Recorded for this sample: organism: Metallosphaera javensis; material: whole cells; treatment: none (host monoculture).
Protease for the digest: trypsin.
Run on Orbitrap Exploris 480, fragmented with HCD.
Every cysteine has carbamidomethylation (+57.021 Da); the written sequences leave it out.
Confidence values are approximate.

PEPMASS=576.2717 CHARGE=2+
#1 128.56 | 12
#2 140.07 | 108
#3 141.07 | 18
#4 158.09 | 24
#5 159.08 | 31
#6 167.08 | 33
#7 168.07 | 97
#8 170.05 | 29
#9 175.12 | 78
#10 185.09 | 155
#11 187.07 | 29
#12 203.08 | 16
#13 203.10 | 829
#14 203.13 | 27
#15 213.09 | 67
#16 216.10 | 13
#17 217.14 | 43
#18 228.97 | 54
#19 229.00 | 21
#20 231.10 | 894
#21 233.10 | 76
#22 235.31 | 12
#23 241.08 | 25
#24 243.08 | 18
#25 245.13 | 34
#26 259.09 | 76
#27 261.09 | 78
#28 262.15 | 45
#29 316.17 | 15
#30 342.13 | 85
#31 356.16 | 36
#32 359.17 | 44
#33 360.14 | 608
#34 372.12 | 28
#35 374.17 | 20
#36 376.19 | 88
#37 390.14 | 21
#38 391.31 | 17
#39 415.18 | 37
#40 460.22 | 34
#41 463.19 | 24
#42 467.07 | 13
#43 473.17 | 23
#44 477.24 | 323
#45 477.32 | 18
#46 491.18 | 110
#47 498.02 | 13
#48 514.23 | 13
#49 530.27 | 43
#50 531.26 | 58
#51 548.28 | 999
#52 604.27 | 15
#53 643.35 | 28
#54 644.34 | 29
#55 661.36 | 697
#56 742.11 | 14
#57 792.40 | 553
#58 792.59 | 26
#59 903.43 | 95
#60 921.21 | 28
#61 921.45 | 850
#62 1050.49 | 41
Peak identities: 175.12: y1 +R, 262.15: y2 +S, 376.19: y3 +N, 477.24: y4 +T, 548.28: y5 +A, 661.36: y6 +I, 792.40: y7 +M, 921.45: y8 +E, 1050.49: y9 +E, 231.10: b2 +TE, 360.14: b3 +E, 491.18: b4 +M, 604.27: b5 +I, 158.09: y1-17, 359.17: y3-17, 460.22: y4-17, 530.27: y5-18, 531.26: y5-17, 643.35: y6-18, 644.34: y6-17, 903.43: y8-18, 213.09: b2-18, 342.13: b3-18, 473.17: b4-18, 203.10: a2, 463.19: a4, 216.10: internal TN, 233.10: internal EM-28, 241.08: internal EE-18, 243.08: internal EM-18, 259.09: internal EE, 261.09: internal EM, 316.17: internal MIA, 356.16: internal EMI-18, 372.12: internal EEM-18, 374.17: internal EMI, 390.14: internal EEM
Assignment: TEEMIATNSR [firm]
PTMs: none; Chemical formula: C45H78N14O19S; Precursor error: +0.0 ppm; Share of listed intensity explained: 89%; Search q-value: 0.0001; Precursor neutral mass: 1150.529 Da